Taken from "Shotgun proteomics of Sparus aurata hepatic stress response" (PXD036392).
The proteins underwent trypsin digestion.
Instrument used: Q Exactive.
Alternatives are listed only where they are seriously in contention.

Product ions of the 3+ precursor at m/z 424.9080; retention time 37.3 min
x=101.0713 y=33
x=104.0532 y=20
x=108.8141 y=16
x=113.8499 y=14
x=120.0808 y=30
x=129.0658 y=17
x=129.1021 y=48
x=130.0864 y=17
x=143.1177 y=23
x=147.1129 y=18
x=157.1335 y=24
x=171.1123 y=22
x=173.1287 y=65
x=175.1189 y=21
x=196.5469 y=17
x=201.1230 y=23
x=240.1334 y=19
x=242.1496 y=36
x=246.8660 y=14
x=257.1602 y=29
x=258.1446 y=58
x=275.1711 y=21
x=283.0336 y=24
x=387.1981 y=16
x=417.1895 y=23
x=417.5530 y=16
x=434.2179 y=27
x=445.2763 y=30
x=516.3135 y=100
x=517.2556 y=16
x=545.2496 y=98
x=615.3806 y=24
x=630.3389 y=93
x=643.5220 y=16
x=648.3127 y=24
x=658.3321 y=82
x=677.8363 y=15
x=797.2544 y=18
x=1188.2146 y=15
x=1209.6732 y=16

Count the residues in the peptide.
The peptide has 11 residues.

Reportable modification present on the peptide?
No modifications to list.

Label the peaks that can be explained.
{"y(1)": 147.1129, "y(2)": 275.1711, "y(4)": 445.2763, "y(5)": 516.3135, "y(6)": 615.3806, "b(3)": 417.1895, "b(4)": 545.2496, "b(5)": 658.3321, "y(1)-H2O": 129.1021, "y(1)-NH3": 130.0864, "y(2)-H2O": 257.1602, "y(2)-NH3": 258.1446, "a(4)": 517.2556, "a(5)": 630.3389, "internal AGL": 242.1496, "imm. Q": 101.0713, "imm. M": 104.0532}

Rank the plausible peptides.
MREQLVAGLQK
Conf.: 0.99